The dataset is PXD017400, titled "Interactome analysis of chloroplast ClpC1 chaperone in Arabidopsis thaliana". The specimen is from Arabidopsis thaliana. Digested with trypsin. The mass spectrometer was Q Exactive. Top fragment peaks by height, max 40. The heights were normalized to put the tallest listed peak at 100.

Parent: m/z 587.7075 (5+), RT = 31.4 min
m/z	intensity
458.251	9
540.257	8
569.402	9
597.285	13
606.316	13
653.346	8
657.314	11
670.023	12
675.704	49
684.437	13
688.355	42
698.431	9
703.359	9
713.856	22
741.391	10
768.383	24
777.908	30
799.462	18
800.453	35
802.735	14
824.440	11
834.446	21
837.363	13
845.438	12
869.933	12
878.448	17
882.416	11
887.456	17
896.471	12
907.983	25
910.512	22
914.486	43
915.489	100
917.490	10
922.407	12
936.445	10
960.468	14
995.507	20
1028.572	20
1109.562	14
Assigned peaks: 698.43 y6; 910.51 y8 +PD; 657.31 y11^2 +DC(+71.04)N; 713.86 y12^2 +L; 777.91 y13^2 +K; 834.45 y14^2 +L; 907.98 y15^2 +F; 802.74 y20^3; 845.44 y21^3 +K; 922.41 b8
First choice: ALSEKYDDVVFLKLDC(+71.04)NPDNRPLAK [tentative]
Observed mass: 2933.501 Da